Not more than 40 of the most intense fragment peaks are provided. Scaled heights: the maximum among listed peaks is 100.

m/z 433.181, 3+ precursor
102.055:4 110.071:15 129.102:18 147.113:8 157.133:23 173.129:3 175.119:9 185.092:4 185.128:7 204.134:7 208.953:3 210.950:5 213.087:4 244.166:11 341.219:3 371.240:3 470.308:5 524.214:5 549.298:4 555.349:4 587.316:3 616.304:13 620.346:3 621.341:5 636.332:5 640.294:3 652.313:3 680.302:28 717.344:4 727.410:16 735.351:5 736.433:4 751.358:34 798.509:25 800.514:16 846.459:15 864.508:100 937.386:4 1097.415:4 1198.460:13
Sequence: VTC(cam)C(cam)HFSSDGK (prob. 0.90)
PTMs: carbamidomethylation on C3 and carbamidomethylation on C4; Molecular formula: C52H80N16O19S2; Share of listed intensity explained: 17%; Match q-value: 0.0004; Order not fixed by the main ion series: C4-H5, F6-D9
Marked peaks: immonium H at 110.071; y1-H2O at 129.102; y1 at 147.113; a2 at 173.129; y2 at 204.134; y6 at 640.294; y8 at 937.386; y9 at 1097.415; y10 at 1198.460

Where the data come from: Sample: Nicotiana benthamiana. The sample: material: leaf nuclear fractions and isolated Cajal bodies; extract: fluorescence-activated sorted nuclei and particles, crosslink reversed; method: label-free, Orbitrap Exploris 480, top20 HCD; pooled peak list. The enzyme used for digestion was trypsin. Note that fragments of known charge are reported as if singly charged.